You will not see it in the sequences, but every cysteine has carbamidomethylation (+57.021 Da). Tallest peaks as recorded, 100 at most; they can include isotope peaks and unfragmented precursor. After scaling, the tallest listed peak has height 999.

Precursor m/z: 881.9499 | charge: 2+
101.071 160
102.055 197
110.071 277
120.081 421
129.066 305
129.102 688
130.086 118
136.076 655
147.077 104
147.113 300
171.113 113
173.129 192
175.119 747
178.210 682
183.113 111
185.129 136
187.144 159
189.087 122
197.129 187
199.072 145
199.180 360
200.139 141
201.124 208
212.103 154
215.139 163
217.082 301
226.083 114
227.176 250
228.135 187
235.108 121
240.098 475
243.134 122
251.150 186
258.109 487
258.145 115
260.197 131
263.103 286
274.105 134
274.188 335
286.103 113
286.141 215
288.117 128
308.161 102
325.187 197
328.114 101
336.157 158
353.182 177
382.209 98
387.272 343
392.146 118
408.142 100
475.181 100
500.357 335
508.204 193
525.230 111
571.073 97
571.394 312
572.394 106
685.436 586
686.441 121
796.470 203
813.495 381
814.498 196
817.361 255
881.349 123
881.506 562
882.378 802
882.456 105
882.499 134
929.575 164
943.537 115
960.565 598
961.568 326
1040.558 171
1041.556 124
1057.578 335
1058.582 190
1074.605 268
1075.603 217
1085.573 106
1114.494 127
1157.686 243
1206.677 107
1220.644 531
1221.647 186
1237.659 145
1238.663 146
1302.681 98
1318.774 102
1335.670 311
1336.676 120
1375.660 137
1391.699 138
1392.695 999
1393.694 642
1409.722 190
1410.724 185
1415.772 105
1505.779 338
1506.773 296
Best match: unknown
Neutral mass: 1761.885 Da

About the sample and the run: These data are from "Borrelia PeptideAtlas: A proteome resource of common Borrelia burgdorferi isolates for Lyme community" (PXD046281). organism=Borreliella burgdorferi. Recorded for this sample: run type: fraction series; strain: B31-5A4; extract: total proteome, high pH reversed-phase fractionation; fraction: fraction 4.